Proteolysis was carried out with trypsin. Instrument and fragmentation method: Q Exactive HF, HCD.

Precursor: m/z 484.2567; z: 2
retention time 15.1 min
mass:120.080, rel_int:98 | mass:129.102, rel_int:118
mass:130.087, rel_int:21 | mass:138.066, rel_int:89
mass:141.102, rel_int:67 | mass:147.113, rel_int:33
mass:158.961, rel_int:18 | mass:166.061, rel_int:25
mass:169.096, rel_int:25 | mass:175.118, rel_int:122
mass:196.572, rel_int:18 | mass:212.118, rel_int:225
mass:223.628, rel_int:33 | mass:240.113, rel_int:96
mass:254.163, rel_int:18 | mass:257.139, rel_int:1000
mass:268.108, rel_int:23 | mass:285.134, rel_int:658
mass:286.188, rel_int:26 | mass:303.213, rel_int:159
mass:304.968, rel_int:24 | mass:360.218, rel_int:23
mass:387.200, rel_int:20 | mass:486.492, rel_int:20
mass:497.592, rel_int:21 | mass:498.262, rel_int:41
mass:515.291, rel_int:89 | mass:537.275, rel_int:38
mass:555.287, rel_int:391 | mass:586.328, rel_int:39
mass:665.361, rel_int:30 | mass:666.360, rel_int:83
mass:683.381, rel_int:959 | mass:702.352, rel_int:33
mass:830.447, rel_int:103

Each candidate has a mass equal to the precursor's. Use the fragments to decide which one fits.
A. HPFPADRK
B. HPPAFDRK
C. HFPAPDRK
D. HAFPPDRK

Option: C; peptide: HFPAPDRK.

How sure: very strong, 99%
Peak assignments: {"imm F": 120.080, "y1-H2O": 129.102, "y1-NH3": 130.087, "int PA-CO": 141.102, "y1": 147.113, "int PA": 169.096, "a2": 257.139, "b2": 285.134, "y2-NH3": 286.188, "y2": 303.213, "y4-NH3": 498.262, "y4": 515.291, "int PAPDR": 537.275, "y5": 586.328, "y6-NH3": 666.360, "y6": 683.381, "y7": 830.447}